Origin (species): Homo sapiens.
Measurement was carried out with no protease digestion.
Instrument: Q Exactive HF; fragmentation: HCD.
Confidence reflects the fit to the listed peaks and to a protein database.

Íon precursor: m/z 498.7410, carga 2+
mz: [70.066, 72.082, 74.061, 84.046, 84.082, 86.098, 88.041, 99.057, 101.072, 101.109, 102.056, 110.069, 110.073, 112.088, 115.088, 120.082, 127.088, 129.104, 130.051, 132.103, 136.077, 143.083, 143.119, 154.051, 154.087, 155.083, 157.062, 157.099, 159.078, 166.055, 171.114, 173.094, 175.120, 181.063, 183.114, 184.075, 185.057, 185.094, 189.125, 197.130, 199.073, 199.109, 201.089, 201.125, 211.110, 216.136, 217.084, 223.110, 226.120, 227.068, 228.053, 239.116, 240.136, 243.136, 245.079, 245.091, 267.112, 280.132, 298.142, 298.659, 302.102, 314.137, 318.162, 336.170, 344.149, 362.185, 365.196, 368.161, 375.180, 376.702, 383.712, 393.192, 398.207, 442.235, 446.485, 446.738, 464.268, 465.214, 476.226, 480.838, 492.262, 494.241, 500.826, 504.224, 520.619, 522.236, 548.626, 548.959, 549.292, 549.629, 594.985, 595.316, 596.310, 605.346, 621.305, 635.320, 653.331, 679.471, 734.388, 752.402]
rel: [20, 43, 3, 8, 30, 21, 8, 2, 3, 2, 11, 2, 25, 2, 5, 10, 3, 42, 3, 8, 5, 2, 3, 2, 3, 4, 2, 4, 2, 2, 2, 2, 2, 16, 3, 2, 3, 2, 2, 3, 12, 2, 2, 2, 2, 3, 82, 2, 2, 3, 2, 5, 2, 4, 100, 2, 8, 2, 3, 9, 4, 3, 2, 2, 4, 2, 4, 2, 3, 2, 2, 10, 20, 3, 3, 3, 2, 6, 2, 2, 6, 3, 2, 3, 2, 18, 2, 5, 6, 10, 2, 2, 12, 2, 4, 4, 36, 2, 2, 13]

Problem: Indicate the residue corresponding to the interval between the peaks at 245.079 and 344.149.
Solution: Delta = 99.070; match: valine (V) (residue mass 99.068).

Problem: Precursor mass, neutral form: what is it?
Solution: 995.467 Da. Working: subtract the proton mass 1.00728 from the m/z, then multiply by 2.

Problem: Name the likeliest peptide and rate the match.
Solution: {"DEVGPTHEL": "99%"}

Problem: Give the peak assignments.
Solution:
245.079: b2
217.084: a2
72.082: immonium V
129.104: int VG-CO
653.331: y6
110.073: immonium H
86.098: immonium L/I
398.207: y3
70.066: immonium P
752.402: y7
596.310: y5
102.056: immonium E
393.192: int GPTH
298.659: y5 2+
88.041: a1
132.103: y1
267.112: int HE
84.046: immonium E-H2O
465.214: int PTHE
239.116: int TH
635.320: y6-H2O
243.136: y2-H2O
157.099: int VG
344.149: b3
155.083: int GP
127.088: int GP-CO
74.061: immonium T
227.068: b2-H2O
336.170: int PTH
376.702: y7 2+
734.388: y7-H2O
318.162: y6-H2O 2+
171.114: int PT-CO
199.109: int PT
368.161: int THE

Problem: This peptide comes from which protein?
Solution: Ribosome biogenesis protein BMS1 homolog (BMS1, Q14692), residues 364 to 372.

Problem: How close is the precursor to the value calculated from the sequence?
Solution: Theoretical m/z = 498.7353, thus error = +11.5 ppm.

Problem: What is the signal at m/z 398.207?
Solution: mz=398.207; ion=y3; description=the last 3 residues (HEL), charge 1+

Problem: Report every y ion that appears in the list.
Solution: y1, y3, y5, y6 and y7.